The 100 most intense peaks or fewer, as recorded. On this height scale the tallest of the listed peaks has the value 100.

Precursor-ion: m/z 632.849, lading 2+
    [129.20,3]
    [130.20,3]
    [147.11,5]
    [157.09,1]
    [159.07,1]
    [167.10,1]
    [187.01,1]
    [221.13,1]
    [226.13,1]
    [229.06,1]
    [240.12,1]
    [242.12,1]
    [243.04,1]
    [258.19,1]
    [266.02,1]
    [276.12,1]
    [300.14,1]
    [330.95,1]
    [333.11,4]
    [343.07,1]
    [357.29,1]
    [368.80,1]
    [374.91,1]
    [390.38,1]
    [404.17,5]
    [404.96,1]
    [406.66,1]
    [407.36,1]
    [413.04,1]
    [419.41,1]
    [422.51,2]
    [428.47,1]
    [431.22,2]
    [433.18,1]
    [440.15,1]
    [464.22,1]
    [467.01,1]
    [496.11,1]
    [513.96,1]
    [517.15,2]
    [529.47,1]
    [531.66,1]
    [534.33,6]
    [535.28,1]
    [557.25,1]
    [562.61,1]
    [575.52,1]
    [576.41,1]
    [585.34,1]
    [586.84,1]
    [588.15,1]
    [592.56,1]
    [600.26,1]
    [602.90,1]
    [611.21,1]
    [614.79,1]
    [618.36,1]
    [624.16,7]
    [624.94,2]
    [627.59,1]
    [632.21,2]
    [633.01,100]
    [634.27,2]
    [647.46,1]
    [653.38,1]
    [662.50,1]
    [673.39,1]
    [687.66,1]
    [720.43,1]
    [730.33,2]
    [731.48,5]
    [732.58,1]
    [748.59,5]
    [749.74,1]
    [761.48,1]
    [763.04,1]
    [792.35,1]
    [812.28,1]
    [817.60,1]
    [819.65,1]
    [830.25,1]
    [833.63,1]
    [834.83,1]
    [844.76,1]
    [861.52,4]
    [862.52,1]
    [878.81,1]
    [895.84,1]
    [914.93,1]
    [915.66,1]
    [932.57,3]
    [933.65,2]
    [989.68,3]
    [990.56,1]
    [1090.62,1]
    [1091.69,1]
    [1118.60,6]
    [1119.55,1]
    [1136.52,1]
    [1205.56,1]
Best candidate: RYVDLTIAGEK
Confidence: 0.99
Next best: none
Bond coverage: 7 of 10
Neutral mass: 1263.683 Da
Marked peaks:
624.16,p-H2O²⁺
534.33,b4
1118.60,b10
404.17,y4
731.48,y7
147.11,y1
861.52,b7
333.11,y3
932.57,b8
129.20,a1
989.68,b9
431.22,b7²⁺
730.33,b6-H2O
933.65,b8 M+1
258.19,y2-H2O
1119.55,b10 M+1
647.46,b5
276.12,y2
618.36,y6
732.58,y7 M+1
419.41,b3
862.52,b7 M+1
535.28,b4 M+1
990.56,b9 M+1

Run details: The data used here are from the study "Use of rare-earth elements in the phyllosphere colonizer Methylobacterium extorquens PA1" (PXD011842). Species of origin: Methylorubrum extorquens PA1. Sample details: strain: PA1; material: bacterial cells; setting: in planta (Arabidopsis thaliana phyllosphere). Proteolysis was carried out with trypsin. Data were collected with HCD fragmentation on Orbitrap Fusion. Fragments were measured at unit resolution, so match them within 0.5 m/z.